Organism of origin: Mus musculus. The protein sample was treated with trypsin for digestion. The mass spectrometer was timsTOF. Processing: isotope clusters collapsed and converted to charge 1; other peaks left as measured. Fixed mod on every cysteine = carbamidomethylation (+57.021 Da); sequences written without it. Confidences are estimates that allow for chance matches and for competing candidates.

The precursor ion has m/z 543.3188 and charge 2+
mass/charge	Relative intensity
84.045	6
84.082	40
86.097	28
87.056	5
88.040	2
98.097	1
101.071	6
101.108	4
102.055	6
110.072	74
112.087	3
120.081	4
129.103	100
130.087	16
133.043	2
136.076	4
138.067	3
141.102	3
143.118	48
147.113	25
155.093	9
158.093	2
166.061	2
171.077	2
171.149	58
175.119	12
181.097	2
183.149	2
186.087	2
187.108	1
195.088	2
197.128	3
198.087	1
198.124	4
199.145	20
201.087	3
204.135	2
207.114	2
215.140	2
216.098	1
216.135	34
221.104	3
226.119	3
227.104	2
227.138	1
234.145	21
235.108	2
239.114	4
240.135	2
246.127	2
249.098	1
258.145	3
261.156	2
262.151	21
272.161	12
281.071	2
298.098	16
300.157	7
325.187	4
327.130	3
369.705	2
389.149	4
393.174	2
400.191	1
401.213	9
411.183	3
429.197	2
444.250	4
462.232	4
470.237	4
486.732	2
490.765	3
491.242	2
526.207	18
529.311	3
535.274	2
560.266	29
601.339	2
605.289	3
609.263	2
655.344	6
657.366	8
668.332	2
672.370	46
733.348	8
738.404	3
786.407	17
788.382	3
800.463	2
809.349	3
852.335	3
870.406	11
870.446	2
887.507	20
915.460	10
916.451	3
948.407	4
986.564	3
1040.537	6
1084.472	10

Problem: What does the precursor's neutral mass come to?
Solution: With 1.00728 as the proton mass, (m/z − 1.00728) × 2 = 1084.623 Da.

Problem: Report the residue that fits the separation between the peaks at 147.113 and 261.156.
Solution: The step is 114.043; asparagine (N) has residue mass 114.043 and matches it.

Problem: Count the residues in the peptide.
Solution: The peptide is 10 residues long.

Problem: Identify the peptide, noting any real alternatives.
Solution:
1. VVSKPINSNK	very strong

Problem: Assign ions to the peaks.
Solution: y1 (147.113); y2 (261.156); y4 (462.232); y6 (672.370); y7 (800.463); y8^2 (444.250); y9 (986.564); b2 (199.145); y1-H2O (129.103); y1-NH3 (130.087); y6-NH3 (655.344); a2 (171.149); int. PIN (325.187); immonium K-NH3 (84.082); immonium L/I (86.097); immonium N (87.056); immonium K (101.108)

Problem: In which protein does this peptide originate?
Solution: DENN domain-containing protein 4C (Dennd4c, A6H8H2), residues 301 to 310.